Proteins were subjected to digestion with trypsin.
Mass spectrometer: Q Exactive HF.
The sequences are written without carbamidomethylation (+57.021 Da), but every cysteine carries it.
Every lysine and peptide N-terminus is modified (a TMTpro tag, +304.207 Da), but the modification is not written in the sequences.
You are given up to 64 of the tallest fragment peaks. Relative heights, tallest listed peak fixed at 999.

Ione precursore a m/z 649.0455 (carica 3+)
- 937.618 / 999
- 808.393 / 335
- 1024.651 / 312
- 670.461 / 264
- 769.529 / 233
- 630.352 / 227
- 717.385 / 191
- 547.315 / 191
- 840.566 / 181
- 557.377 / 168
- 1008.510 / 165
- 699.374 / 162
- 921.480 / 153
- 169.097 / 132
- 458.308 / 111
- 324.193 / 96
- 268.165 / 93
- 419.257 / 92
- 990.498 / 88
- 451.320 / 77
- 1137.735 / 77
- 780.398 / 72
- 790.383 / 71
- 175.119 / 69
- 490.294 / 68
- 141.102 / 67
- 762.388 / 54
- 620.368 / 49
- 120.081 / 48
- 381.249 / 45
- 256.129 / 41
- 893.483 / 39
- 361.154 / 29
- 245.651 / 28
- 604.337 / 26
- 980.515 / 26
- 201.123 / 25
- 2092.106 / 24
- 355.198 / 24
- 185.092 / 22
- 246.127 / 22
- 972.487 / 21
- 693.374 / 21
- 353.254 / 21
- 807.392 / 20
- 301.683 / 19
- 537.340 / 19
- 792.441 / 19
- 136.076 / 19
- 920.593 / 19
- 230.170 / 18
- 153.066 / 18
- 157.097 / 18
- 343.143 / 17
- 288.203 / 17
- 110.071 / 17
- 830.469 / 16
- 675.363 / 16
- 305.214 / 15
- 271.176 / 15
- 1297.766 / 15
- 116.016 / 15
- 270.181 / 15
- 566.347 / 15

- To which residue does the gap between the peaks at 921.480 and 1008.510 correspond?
  It works out to 87.030, which fits serine (S) (residue mass 87.032).

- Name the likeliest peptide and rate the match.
  NAGTCLSPAVIVGLLR (confidence 0.99)

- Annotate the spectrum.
  y1 175.12, y2 288.20, y4 458.31, y5 557.38, y6 670.46, y7 769.53, y8 840.57, y9 937.62, y10 1024.65, y11 1137.74, y12 1297.77, b1 419.26, b2 490.29, b3 547.32, b5 808.39, b6 921.48, b7 1008.51, y2-NH3 271.18, y9-NH3 920.59, b4-H2O 630.35, b5-H2O 790.38, b7-H2O 990.50, a5 780.40, a6 893.48, a7 980.52, internal-PA-CO 141.10, internal-VG 157.10, internal-PA 169.10, internal-SP 185.09, internal-LS 201.12, internal-SPA 256.13, internal-PAV 268.17, internal-IVG 270.18, internal-CLS-H2O 343.14, internal-SPAV 355.20, internal-CLS 361.15, internal-PAVI 381.25, internal-PAVIVG 537.34, whole tag 305.21

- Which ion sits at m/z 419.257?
  For m/z 419.257, the assignment is b1: the first residue (N), charge 1+.

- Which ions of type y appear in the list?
  y1, y2, y4, y5, y6, y7, y8, y9, y10, y11 and y12.

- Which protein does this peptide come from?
  D-3-phosphoglycerate dehydrogenase (Phgdh, O08651), residues 365 to 380.